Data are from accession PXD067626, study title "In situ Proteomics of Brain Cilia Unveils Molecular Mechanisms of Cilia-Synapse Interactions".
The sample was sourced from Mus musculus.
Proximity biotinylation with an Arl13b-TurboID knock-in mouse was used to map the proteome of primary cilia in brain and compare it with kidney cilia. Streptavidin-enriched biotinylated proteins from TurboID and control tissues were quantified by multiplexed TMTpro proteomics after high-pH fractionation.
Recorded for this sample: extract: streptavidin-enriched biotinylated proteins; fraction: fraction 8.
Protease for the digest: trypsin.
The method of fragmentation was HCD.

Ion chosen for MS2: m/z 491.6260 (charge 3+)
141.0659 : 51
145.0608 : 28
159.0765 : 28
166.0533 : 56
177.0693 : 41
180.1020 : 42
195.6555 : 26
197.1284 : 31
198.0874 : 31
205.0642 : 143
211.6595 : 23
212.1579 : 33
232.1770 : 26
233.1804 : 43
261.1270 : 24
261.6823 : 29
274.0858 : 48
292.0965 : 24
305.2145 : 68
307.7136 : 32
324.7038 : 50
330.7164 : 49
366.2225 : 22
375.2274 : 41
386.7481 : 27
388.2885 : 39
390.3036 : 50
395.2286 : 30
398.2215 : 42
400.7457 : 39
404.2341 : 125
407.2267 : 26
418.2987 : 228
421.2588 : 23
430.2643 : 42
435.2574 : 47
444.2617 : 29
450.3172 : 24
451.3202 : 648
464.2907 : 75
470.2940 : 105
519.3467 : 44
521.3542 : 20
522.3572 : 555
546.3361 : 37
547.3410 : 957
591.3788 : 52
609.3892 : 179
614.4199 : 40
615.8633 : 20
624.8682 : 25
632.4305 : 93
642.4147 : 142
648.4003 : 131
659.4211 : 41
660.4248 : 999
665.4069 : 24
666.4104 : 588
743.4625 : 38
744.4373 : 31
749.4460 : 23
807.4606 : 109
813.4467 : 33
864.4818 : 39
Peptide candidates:
  [+304.2071]-IEIM[+15.9949]GSAK[+304.2071] | 0.99
PTMs: a TMTpro tag on the N-terminus, oxidation on M4 and a TMTpro tag on K8
Precursor error: -0.3 ppm
Explained intensity: 83%
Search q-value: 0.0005
Species: Mus musculus
Stretches of unproven order: none
Interpreted peaks:
141.0659 : 51 int(SA-H2O)
145.0608 : 28 int(GS)
159.0765 : 28 int(SA)
166.0533 : 56 none
177.0693 : 41 int(M[+15.9949]G-CO)
180.1020 : 42 none
195.6555 : 26 none
197.1284 : 31 none
198.0874 : 31 none
205.0642 : 143 int(M[+15.9949]G)
211.6595 : 23 none
212.1579 : 33 none
232.1770 : 26 none
233.1804 : 43 none
261.1270 : 24 int(IM[+15.9949])
261.6823 : 29 y2^2
274.0858 : 48 int(M[+15.9949]GS-H2O)
292.0965 : 24 int(M[+15.9949]GS)
305.2145 : 68 intact tag
307.7136 : 32 none
324.7038 : 50 y4-H2O^2
330.7164 : 49 none
366.2225 : 22 none
375.2274 : 41 y5-CH4SO^2
386.7481 : 27 none
388.2885 : 39 none
390.3036 : 50 a1
395.2286 : 30 none
398.2215 : 42 y5-H2O^2
400.7457 : 39 none
404.2341 : 125 none
407.2267 : 26 y5^2
418.2987 : 228 b1
421.2588 : 23 none
430.2643 : 42 none
435.2574 : 47 none
444.2617 : 29 none
450.3172 : 24 none
451.3202 : 648 y1
464.2907 : 75 none
470.2940 : 105 precursor-CH4SO^3
519.3467 : 44 a2
521.3542 : 20 none
522.3572 : 555 y2
546.3361 : 37 none
547.3410 : 957 b2
591.3788 : 52 y3-H2O
609.3892 : 179 y3
614.4199 : 40 none
615.8633 : 20 none
624.8682 : 25 none
632.4305 : 93 a3
642.4147 : 142 b3-H2O
648.4003 : 131 y4-H2O
659.4211 : 41 none
660.4248 : 999 b3
665.4069 : 24 none
666.4104 : 588 y4
743.4625 : 38 b4-CH4SO
744.4373 : 31 none
749.4460 : 23 y5-CH4SO
807.4606 : 109 b4
813.4467 : 33 y5
864.4818 : 39 b5